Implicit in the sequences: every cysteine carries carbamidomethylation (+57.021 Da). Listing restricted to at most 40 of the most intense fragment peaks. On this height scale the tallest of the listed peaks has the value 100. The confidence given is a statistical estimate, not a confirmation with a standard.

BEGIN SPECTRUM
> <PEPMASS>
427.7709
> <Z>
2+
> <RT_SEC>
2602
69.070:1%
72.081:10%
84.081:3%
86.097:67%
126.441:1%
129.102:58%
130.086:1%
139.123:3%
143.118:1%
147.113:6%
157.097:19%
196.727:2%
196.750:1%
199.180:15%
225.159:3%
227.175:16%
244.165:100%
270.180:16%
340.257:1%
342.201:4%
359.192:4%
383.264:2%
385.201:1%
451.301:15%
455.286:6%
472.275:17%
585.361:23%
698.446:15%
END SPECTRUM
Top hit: GVILLDPK
Estimated confidence: 0.99
Also possible: nothing close
Mods: none
Precursor mass error: -0.1 ppm
Bond coverage: 6 of 7
Protein match: NAD-specific glutamate dehydrogenase (SMACR_01896, A0A8S8ZTD9)
Residues: 637-644
Neutral mass: 853.527 Da
Ions assigned:
147.113: y1 +K
244.165: y2 +P
359.192: y3 +D
472.275: y4 +L
585.361: y5 +L
698.446: y6 +I
157.097: b2 +GV
270.180: b3 +I
383.264: b4 +L
130.086: y1-NH3
129.102: a2
199.180: int(IL-CO)
227.175: int(IL)
340.257: int(ILL)
342.201: int(LLD)
455.286: int(ILLD)
72.081: imm V
84.081: imm K-NH3
86.097: imm L/I

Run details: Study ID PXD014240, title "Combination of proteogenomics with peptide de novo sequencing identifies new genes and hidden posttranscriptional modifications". The specimen is from Sordaria macrospora. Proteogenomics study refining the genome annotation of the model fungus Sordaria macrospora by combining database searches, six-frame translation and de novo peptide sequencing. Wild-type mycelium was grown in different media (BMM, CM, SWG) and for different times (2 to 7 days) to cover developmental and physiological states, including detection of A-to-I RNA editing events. Sample details: strain: R19027 (wild type); genotype: wild type; genome: PRJNA391581; material: mycelium; time: 7 days; medium: BMM liquid medium; method: trypsin digestion, pH 8. The sample was digested using trypsin.